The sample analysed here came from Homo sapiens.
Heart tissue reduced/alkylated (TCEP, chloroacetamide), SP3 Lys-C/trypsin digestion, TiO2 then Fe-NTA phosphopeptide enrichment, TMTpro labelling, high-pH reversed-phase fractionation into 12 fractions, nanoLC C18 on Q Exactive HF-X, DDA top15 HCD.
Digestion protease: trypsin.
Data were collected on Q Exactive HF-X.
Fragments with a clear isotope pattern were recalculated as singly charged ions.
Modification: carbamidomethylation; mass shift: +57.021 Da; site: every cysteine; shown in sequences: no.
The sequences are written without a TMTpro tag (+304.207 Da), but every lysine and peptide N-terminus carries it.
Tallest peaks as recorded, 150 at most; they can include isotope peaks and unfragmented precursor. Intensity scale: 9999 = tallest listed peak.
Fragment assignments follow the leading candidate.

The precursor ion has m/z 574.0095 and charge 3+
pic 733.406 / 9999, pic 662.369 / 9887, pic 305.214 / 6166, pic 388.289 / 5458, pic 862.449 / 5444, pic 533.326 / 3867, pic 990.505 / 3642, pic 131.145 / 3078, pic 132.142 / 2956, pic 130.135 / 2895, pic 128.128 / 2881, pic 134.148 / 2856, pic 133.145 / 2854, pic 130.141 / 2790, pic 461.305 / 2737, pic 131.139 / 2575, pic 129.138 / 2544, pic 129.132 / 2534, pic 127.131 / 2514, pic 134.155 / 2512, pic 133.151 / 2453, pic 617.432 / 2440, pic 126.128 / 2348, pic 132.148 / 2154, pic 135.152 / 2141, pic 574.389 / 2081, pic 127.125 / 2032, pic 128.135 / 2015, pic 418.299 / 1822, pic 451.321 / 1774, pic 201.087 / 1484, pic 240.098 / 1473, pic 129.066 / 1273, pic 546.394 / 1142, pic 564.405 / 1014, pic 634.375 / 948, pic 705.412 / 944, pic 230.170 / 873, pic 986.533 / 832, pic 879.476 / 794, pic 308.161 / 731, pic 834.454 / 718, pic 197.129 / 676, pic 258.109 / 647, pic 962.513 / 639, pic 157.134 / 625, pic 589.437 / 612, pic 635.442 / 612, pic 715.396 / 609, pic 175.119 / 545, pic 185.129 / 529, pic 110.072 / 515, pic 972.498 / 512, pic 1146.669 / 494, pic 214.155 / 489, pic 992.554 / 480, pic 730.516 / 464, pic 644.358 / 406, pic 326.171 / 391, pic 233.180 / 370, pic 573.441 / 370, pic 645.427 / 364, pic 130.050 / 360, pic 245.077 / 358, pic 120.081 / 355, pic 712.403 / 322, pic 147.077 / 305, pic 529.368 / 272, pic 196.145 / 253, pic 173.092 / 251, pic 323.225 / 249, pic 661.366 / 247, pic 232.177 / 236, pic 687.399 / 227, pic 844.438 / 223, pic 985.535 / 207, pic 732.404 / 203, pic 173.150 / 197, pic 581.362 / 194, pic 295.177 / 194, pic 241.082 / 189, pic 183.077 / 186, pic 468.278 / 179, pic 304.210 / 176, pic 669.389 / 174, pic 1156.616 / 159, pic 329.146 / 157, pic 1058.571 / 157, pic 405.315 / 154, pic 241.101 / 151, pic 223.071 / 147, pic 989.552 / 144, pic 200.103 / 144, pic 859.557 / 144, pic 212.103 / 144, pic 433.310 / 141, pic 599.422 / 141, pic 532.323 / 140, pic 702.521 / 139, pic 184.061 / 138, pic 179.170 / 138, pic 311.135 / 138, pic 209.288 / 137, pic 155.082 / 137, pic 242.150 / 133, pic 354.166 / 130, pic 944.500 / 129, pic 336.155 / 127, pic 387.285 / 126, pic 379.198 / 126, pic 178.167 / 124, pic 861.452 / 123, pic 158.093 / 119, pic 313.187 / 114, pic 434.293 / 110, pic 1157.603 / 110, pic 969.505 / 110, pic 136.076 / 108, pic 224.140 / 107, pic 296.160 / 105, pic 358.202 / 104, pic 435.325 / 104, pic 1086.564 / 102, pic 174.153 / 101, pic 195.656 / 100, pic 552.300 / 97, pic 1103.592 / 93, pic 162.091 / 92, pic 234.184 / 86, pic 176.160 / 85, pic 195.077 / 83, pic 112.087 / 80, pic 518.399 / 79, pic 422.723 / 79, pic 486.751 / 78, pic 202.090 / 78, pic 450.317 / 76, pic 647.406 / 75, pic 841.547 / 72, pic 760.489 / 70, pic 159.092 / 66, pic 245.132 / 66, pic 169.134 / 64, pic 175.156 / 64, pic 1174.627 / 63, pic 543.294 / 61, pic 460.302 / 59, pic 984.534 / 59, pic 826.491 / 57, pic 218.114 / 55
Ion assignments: -
Sequences that fit: unidentified
Measured neutral mass: 1719.007 Da